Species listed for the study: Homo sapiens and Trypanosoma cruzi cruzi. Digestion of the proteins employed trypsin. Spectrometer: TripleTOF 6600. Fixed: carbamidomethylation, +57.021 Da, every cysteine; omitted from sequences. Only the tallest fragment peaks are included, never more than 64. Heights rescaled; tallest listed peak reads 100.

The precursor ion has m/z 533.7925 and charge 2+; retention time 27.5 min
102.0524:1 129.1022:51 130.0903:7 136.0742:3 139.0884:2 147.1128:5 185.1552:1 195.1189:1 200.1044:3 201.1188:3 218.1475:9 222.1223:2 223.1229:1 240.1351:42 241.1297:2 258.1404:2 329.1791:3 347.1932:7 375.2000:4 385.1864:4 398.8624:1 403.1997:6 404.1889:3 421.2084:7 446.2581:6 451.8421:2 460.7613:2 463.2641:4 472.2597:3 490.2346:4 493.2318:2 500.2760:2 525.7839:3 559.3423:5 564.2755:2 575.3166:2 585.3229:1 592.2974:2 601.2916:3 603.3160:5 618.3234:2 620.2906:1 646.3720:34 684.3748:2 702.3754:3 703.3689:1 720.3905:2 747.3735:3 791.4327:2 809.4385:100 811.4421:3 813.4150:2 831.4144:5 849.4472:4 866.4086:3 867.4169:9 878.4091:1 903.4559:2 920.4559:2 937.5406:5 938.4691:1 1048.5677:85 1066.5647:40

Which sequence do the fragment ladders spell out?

The neutral mass calculated from the precursor m/z 533.7925 and charge 2+ is 1065.570 Da.

Reading the y ions from the C-terminus, with water plus a proton (19.018) as the start:
y1 147.1128: +128.0950 = K
y2 218.1475: +71.0347 = A
y3 347.1932: +129.0457 = E
y4 446.2581: +99.0649 = V
y5 559.3423: +113.0842 = L/I
y6 646.3720: +87.0297 = S
y7 809.4385: +163.0665 = Y
y8 937.5406: +128.1021 = K
MH+ exceeds the last y ion by 129.04, corresponding to E

Starting from a proton (1.007), the b series reads from the N-terminus:
b2 258.1404: +257.1331 = a gap (could be A + W, or E + K, or R + T, in either order)
b3 421.2084: +163.0680 = Y
b ion 720.3905: +299.1821 = a gap (could be L/I + W, in either order)
b ion 849.4472: +129.0567 = E
From the last b ion to the whole peptide (MH+ - H2O): 199.12 = a gap (could be A + K, in either order)

The peptide in the match is EKYSLVEAK, at 1065.571 Da by calculation. Note that the steps do not separate L from I.

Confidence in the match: 99%
Fragment assignments:
147.1128 y1
218.1475 y2
347.1932 y3
446.2581 y4
559.3423 y5
646.3720 y6
809.4385 y7
937.5406 y8
258.1404 b2
421.2084 b3
720.3905 b6
849.4472 b7
920.4559 b8
129.1022 y1-H2O
329.1791 y3-H2O
791.4327 y7-H2O
460.7613 y8-NH3 2+
240.1351 b2-H2O
403.1997 b3-H2O
404.1889 b3-NH3
490.2346 b4-H2O
603.3160 b5-H2O
702.3754 b6-H2O
703.3689 b6-NH3
831.4144 b7-H2O
903.4559 b8-NH3
136.0742 immonium Y